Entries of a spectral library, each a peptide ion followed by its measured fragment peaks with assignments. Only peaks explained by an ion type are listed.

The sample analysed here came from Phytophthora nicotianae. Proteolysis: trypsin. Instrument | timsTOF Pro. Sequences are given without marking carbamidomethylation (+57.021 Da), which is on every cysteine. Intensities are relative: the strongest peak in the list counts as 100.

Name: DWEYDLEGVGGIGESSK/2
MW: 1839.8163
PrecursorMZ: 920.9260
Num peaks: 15
321.179 8 y3
431.167 17 b3
594.225 22 b4
620.332 11 y6
677.360 8 y7
709.244 51 b5
734.376 36 y8
822.344 32 b6
833.439 34 y9
890.468 100 y10
951.389 17 b7
1019.520 75 y11
1107.470 17 b9
1164.496 11 b10
1410.713 21 y14
Probability: 0.99